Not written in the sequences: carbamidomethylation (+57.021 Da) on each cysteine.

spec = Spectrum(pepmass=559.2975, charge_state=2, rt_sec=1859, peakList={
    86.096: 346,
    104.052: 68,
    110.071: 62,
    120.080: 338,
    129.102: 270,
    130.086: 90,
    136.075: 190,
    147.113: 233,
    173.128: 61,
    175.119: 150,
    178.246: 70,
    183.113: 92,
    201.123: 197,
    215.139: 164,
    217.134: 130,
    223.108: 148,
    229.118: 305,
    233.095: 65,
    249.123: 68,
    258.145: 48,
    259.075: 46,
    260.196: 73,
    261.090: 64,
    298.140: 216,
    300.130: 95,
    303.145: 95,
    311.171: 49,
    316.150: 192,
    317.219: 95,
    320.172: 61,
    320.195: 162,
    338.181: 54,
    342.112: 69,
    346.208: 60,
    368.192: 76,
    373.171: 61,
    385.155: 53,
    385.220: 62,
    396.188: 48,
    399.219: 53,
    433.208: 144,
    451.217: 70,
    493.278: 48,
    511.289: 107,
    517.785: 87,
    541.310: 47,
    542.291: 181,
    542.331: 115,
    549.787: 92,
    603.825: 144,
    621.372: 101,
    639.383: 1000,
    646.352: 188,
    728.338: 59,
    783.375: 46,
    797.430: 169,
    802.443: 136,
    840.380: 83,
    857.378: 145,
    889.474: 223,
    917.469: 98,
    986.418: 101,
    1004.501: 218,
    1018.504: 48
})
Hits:
* LDSYPPALNK, probability 0.98
Modifications: none
Formula: C51H80N12O16
Monoisotopic mass: 1116.5815 Da
Mass error: -1.0 ppm
Bond coverage: 6 of 9
Observed mass: 1116.580 Da
Cleavage: one end was not made by the enzyme
Explained peaks:
mz,ion
86.10,Imm-L/I
129.10,y1-H2O+
130.09,y1-NH3+
136.08,Imm-Y
147.11,y1+
201.12,a2+
229.12,b2+
298.14,b3-H2O+
316.15,b3+
320.20,y6++
493.28,int(PPALN)
542.33,y5+
639.38,y6+
802.44,y7+
889.47,y8+
1004.50,y9+

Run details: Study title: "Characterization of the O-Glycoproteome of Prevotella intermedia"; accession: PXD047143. Material from Prevotella intermedia ATCC 25611 = DSM 20706 was analysed. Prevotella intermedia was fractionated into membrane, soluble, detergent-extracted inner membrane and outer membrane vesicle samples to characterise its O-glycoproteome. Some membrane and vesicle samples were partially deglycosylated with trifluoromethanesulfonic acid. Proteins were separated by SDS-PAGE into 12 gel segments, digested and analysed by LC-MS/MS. Conditions of this sample: strain: ATCC 25611. Protein cleavage by trypsin. MS instrument: Orbitrap Fusion Lumos.